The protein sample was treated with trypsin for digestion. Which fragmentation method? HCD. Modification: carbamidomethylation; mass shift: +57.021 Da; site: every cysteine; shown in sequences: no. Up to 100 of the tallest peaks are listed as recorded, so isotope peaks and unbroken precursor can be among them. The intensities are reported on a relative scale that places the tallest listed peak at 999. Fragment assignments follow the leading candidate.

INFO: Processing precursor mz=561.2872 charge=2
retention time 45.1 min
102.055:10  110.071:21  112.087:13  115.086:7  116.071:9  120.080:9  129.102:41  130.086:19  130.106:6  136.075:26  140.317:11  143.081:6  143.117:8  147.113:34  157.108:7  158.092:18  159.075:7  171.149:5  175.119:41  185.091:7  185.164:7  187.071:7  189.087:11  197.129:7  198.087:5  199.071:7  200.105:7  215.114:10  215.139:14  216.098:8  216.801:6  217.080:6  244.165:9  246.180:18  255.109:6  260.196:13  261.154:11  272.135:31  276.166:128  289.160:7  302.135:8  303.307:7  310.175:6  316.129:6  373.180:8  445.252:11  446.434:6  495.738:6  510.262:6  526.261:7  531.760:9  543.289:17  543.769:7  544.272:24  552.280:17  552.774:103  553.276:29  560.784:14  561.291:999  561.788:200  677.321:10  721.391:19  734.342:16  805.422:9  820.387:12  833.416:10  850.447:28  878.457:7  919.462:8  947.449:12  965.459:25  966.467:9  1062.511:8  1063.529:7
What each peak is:
175.119: y1
289.160: y3
445.252: y5
721.391: y7
850.447: y8
965.459: y9
272.135: b2
677.321: b5
734.342: b6
833.416: b7
947.449: b9
157.108: y1-H2O
158.092: y1-NH3
215.114: y2-NH3
255.109: b2-NH3
373.180: a3
805.422: a7
919.462: a9
552.280: precursor-H2O(2+)
552.774: precursor-NH3(2+)
102.055: imm. E
112.087: imm. R-NH3
136.075: imm. Y
553.276: precursor-NH3(2+) isotope
966.467: y9 isotope
Call: RDEYLGVGGR
Match confidence: 0.99
Lower-ranked matches: n/a
Modified residues: none
Chemical formula: C47H76N16O16
Monoisotopic mass: 1120.5625 Da
Cleavages seen: 7 of 9
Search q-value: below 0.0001